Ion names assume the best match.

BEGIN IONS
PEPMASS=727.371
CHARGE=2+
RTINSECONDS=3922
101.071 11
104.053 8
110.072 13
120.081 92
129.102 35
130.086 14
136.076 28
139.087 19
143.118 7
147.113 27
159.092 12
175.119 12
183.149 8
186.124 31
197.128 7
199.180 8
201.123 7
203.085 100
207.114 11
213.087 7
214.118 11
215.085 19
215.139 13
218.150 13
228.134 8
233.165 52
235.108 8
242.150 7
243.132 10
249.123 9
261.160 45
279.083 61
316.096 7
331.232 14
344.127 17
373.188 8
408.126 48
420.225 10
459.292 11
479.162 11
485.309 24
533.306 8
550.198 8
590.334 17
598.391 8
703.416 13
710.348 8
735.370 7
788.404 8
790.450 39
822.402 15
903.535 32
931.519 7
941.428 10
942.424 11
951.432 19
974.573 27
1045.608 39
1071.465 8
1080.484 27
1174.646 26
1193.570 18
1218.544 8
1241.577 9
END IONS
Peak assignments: y1 at 147.113, y3 at 420.225, y4 at 533.306, y6 at 735.370, y7 at 822.402, y8 at 951.432, y9 at 1080.484, y10 at 1193.570, b2 at 261.160, y1-H2O at 129.102, y1-NH3 at 130.086, a2 at 233.165, imm. F at 120.081, imm. W at 159.092
Proposed sequence: LFIEESSDLWSK
Assignment confidence: probable, 90%
Formula: C67H100N14O22
Monoisotopic mass: 1452.7137 Da
Intensity explained: 31%
Precursor neutral mass: 1452.727 Da
Likely also present: M(+15.99)MEAALSLMQLAK, charge 2, m/z 726.87; its peaks: y2 at 218.150, b2 at 279.083, y3 at 331.232, b3 at 408.126, y4 at 459.292, b4 at 479.162, b5 at 550.198, y5 at 590.334, y6 at 703.416, y7 at 790.450, y8 at 903.535, y9 at 974.573, y10 at 1045.608, y11 at 1174.646

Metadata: Sample from Maribacter sp. MAR_2009_72. Cells pelleted, bead-beating lysis, short SDS-PAGE run, in-gel trypsin digestion, C18 desalting; EASY-nLC 1200 with self-packed C18 column, 85 min gradient, Q Exactive HF data-dependent top 15 acquisition, label-free quantification. Sample conditions: strain: MAR_2009_72 (DSM 29384); material: cells; medium: HaHa_100V with 0.3 g/L casamino acids; treatment: galactose; dose: 2 g/L; time: harvest at OD600 0.25. Enzyme used for proteolysis: trypsin. Acquired on Q Exactive HF with HCD.